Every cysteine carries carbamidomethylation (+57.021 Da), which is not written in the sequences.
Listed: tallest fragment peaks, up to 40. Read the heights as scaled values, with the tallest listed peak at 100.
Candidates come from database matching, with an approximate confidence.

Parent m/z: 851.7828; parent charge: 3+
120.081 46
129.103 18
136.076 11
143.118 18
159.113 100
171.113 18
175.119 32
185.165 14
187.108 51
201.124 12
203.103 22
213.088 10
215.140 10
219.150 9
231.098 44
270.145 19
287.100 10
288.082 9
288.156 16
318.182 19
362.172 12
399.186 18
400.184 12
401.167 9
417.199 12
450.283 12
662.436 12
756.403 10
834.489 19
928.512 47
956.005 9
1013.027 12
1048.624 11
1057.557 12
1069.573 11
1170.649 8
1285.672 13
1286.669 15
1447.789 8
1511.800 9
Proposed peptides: {"SVTELNGDIITNTM[Oxidation]TLGDIVFKR": "90%"}
PTMs: oxidation on M14; Explained intensity: 70%; Residues the ladder does not order: S1-V2, L5-I10, T11-M14, T15-L16, G17-D18, I19-V20, F21-K22
Fragment assignments: 159.113: a2; 187.108: b2; 120.081: Imm-F; 231.098: internal-TE; 175.119: y1; 203.103: internal-TE-28; 834.489: y7; 270.145: b3-18; 171.113: internal-LG; 399.186: b4-18; 143.118: internal-LG-28; 288.156: b3; 450.283: y3; 662.436: y5; 417.199: b4; 400.184: internal-LNGD; 201.124: internal-VT; 1048.624: y9; 215.140: internal-IT; 287.100: internal-NGD; 213.088: internal-TE-18; 756.403: y13^2; 1511.800: y13; 1447.789: y13-64

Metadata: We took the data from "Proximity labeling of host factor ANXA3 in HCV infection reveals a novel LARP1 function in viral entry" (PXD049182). Sample conditions: organism: Homo sapiens; hepatitis C virus; strain: Huh7.5; material: cell lysate streptavidin pull-down; extract: biotinylated proteins, streptavidin enrichment, in-gel trypsin digest. The protein sample was treated with trypsin for digestion. Instrument = Q Exactive; fragmentation = HCD.